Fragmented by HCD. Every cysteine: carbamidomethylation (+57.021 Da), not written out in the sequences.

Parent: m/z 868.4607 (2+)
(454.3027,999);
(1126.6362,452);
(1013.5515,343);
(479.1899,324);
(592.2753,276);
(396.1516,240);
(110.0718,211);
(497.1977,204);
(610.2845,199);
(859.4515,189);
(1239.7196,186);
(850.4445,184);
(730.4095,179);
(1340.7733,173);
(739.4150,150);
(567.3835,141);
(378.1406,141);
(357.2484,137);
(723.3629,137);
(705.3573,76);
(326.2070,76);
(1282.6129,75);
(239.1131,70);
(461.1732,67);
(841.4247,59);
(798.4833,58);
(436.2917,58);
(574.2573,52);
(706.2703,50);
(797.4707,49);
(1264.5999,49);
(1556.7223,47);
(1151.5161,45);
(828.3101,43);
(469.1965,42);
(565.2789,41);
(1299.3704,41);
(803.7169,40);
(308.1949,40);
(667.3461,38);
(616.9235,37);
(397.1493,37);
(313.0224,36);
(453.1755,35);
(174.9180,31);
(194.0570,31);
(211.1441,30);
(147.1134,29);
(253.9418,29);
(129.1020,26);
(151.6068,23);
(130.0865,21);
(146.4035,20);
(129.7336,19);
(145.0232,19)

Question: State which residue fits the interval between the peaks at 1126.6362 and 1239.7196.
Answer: The gap comes to 113.0834. The residue that fits is leucine or isoleucine (L/I), residue mass 113.0841.

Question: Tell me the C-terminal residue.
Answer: Lysine (K).

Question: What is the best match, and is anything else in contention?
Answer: EEHTIITDTELPPLK (confident, 99%)

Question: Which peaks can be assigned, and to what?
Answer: 110.0718 immonium H, 129.1020 y1-18, 130.0865 y1-17, 147.1134 y1, 211.1441 int LP, 239.1131 int HT, 308.1949 int LPP, 357.2484 y3, 378.1406 b3-18, 396.1516 b3, 436.2917 y4-18, 454.3027 y4, 479.1899 b4-18, 497.1977 b4, 567.3835 y5, 592.2753 b5-18, 610.2845 b5, 705.3573 b6-18, 723.3629 b6, 730.4095 y13-18^2, 739.4150 y13^2, 797.4707 y7, 859.4515 precursor-18^2, 1013.5515 y9, 1126.6362 y10, 1151.5161 b10-18, 1239.7196 y11, 1264.5999 b11-18, 1282.6129 b11, 1340.7733 y12

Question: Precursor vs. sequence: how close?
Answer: Error in ppm: +1.7 (calculated m/z 868.4593).

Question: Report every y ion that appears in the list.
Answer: y1, y3, y4, y5, y7, y9, y10, y11, y12 and y13.

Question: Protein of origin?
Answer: Tissue factor pathway inhibitor (TFPI, P10646), residues 34 to 48.

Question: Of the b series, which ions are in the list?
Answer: b3, b4, b5, b6 and b11.